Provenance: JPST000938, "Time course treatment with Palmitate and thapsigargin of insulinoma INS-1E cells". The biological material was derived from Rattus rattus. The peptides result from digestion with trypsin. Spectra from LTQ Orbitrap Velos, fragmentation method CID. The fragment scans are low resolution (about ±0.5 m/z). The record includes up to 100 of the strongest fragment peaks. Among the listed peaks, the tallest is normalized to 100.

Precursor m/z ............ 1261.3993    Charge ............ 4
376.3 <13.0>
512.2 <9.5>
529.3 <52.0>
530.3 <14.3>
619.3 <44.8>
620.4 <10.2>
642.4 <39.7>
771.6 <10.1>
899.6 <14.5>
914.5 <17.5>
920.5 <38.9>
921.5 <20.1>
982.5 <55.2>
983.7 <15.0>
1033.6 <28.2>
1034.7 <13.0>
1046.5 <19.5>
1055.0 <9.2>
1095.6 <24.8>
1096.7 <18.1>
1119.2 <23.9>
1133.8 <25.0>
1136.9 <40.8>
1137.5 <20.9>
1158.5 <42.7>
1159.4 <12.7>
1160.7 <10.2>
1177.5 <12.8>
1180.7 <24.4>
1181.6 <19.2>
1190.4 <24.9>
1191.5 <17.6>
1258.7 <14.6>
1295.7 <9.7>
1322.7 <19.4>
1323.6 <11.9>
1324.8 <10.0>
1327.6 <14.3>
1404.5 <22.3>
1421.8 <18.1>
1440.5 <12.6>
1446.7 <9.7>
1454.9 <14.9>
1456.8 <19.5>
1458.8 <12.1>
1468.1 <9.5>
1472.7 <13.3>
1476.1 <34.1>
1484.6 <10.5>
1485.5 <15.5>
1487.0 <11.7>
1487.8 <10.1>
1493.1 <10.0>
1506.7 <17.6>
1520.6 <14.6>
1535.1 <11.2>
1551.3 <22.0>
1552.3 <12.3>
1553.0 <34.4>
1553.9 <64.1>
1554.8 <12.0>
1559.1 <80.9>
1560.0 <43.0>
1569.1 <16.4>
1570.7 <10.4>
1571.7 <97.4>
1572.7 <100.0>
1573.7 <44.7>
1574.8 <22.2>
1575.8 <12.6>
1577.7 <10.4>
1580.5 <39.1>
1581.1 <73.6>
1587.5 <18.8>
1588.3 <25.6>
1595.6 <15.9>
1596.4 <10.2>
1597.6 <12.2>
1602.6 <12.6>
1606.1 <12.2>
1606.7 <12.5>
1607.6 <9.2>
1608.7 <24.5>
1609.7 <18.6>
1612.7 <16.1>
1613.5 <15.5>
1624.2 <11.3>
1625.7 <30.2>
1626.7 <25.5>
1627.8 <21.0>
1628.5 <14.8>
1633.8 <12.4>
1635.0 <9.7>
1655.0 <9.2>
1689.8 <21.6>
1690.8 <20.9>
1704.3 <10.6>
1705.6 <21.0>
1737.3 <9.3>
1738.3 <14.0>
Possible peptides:
1) [+304.2054]-AQDTAELFFEDVRLPASALLGEENK[+304.2054]GFYYLM[+15.9949]QELPQER, 0.99
Mods: an iTRAQ 8-plex tag on the N-terminus, an iTRAQ 8-plex tag on K25 and oxidation on M31
Chemical formula: C213[13C]14H349N55[15N]2O70S
Backbone bonds with an ion: 18 of 37
Protein match: Long-chain specific acyl-CoA dehydrogenase, mitochondrial (Acadl, P15650)
Location: 255-292
Residues whose order the peaks leave open: Q2-D3, T4-E6, F9-E10, V12-A18, L20-E23, N24-K25, G26-Y28, Y29-L30, P35-Q36, E37-R38
Peak identities: b1 376.3; y4-NH3 512.2; y4 529.3; y4 M+1 530.3; b3 619.3; b3 M+1 620.4; y5 642.4; y6 771.6; y7 899.6; b6 920.5; b6 M+1 921.5; b7 1033.6; b7 M+1 1034.7; y8 1046.5; b18 2+ 1133.8; b8 1180.7; b8 M+1 1181.6; b19 2+ 1190.4; y10 1322.7; y10 M+1 1323.6; b23 2+ 1404.5; b10 1456.8; y22 2+ or b33 3+ 1468.1; b11-H2O 1553.9; b11-H2O M+1 1554.8; b11 1571.7; b11 M+1 1572.7; b36 3+ 1580.5; y13 1689.8; y13 M+1 1690.8